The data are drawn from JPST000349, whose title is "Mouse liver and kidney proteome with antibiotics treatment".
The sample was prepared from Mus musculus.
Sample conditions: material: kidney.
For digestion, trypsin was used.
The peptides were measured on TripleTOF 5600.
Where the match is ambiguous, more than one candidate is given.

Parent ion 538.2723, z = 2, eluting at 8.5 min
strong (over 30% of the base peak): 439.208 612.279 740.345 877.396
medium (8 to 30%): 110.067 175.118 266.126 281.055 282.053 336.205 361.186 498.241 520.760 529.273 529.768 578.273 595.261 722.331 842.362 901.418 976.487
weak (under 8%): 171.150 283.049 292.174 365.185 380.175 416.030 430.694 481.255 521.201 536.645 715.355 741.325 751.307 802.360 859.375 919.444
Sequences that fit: {"VVHQNHGER": 0.99}
PTMs: none | Mass error: -1.7 ppm | Matched intensity: 75% | Protein: Unconventional myosin-Ic (Myo1c, Q9WTI7) | Stretches of unproven order: G7-E8
Fragment ions:
* 171.15 = a2
* 175.12 = y1
* 266.13 = internal HQ
* 336.21 = b3
* 361.19 = y3
* 430.69 = y7-17^2
* 439.21 = y7^2
* 498.24 = y4
* 529.27 = parent-18^2
* 529.77 = parent-17^2
* 595.26 = y5-17
* 612.28 = y5
* 715.36 = b6
* 722.33 = y6-18
* 740.35 = y6
* 859.38 = y7-18
* 877.40 = y7
* 901.42 = b8
* 976.49 = y8